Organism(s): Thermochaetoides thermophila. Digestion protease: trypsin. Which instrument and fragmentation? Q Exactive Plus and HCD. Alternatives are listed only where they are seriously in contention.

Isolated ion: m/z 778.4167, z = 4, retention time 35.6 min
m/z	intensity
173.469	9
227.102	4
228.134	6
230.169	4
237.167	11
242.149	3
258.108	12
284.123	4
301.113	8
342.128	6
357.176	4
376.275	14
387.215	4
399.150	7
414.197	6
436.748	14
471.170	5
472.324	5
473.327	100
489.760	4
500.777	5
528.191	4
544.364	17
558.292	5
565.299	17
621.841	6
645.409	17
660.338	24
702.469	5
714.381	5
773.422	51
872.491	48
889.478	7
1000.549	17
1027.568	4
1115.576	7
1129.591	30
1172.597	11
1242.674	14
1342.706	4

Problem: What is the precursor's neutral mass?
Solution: M = (m/z − 1.00728) × 4 = 3109.638 Da.

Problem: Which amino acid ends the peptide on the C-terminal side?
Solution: Lysine [K].

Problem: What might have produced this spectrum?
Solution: (+229.16)-TEAEIVQEIQGDLLGLGPEDETAPK(+229.16) [0.99]

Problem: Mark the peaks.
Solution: PE internal = 227.102, VQ internal = 228.134, tag ion = 230.169, y2 2+ = 237.167, IQ internal = 242.149, QE internal = 258.108, GPE internal = 284.123, QGD internal = 301.113, PED internal = 342.128, VQE internal = 357.176, y1 = 376.275, GPED internal = 399.150, IQGD internal = 414.197, PEDE internal = 471.170, y2 = 473.327, y3 = 544.364, y8 2+ = 558.292, y4 = 645.409, b4 = 660.338, b5 = 773.422, b6 = 872.491, y6 = 889.478, b7 = 1000.549, y8 = 1115.576, b8 = 1129.591, y9 = 1172.597, b9 = 1242.674, y11 = 1342.706

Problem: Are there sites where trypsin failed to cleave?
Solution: No missed sites.

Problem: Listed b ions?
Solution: b4, b5, b6, b7, b8 and b9.

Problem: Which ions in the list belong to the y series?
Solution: y1, y2, y3, y4, y6, y8, y9 and y11.